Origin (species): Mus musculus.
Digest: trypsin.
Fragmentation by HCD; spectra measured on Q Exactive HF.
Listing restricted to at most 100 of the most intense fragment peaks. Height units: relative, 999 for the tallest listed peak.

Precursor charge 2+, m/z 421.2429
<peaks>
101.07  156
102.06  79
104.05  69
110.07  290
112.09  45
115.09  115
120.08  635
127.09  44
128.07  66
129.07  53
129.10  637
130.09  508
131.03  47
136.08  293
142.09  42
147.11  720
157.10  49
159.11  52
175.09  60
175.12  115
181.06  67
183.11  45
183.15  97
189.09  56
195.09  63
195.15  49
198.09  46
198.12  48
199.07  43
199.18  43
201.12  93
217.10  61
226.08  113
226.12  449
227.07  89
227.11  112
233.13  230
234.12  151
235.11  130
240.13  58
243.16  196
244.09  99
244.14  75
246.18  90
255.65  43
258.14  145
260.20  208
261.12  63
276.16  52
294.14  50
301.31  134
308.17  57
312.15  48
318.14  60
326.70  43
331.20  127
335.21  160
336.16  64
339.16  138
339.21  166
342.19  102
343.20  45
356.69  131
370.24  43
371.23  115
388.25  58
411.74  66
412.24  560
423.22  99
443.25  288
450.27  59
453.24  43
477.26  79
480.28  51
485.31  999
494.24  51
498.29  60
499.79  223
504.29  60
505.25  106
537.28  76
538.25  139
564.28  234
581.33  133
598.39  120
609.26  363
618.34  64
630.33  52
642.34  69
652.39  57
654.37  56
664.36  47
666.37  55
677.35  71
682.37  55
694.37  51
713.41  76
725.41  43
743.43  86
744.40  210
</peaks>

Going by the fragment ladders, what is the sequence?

The neutral mass of the precursor (m/z 421.2429, 2+) is 840.471 Da.

The y ladder begins at 19.018 (water plus a proton) and is read from the C-terminus:
y1 147.11: +128.09 = K
y2 260.20: +113.09 = L/I
y3 388.25: +128.05 = Q
y4 485.31: +97.06 = P
y5 598.39: +113.08 = L/I
y6 713.41: +115.02 = D
Last y ion to MH+: 128.07 = Q

We match the spectrum to QDLPQIK, calculated mass 840.471 Da. These steps cannot tell L from I.

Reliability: almost certain
Explained peaks: {"y1": 147.11, "y2": 260.20, "y3": 388.25, "y4": 485.31, "y4 2+": 243.16, "y5": 598.39, "y6": 713.41, "b2": 244.09, "y1-H2O": 129.10, "y1-NH3": 130.09, "y3-H2O": 370.24, "y3-NH3": 371.23, "b2-H2O": 226.08, "b2-NH3": 227.07, "b5-H2O": 564.28, "a1": 101.07, "prec-H2O 2+": 412.24}
Probable second peptide in the scan: SRYSDLDFEK, charge 3, m/z 420.54; its peaks: b2 244.14, y2 276.16, y3 423.22, b4 494.24, y4 538.25, b5 609.26